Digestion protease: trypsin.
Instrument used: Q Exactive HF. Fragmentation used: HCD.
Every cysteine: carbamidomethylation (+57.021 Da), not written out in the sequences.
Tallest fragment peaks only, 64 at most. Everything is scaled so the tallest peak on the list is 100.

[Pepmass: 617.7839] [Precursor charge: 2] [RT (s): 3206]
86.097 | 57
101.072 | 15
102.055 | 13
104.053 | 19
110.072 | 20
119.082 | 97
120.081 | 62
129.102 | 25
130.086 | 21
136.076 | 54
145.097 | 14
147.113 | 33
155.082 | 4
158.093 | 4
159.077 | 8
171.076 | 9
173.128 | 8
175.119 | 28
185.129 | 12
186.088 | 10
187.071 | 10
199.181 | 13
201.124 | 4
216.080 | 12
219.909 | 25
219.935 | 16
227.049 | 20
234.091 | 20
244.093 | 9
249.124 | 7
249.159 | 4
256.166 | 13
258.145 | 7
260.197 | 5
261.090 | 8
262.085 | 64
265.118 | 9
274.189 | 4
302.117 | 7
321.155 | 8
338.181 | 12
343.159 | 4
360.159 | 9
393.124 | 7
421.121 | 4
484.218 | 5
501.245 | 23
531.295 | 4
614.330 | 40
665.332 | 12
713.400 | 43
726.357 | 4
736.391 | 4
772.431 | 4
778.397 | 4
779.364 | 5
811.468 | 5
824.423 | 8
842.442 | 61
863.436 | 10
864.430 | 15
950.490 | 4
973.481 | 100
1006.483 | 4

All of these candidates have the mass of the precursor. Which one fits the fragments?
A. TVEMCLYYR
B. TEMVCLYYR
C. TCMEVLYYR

C fits best.

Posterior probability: 0.99
Annotation: {"175.119": "y1", "338.181": "y2", "501.245": "y3", "614.330": "y4", "713.400": "y5", "842.442": "y6", "973.481": "y7", "262.085": "b2", "393.124": "b3", "158.093": "y1-NH3", "321.155": "y2-NH3", "484.218": "y3-NH3", "824.423": "y6-H2O", "234.091": "a2", "261.090": "internal ME", "360.159": "internal MEV", "421.121": "internal CME", "86.097": "immonium L/I", "102.055": "immonium E", "104.053": "immonium M", "136.076": "immonium Y"}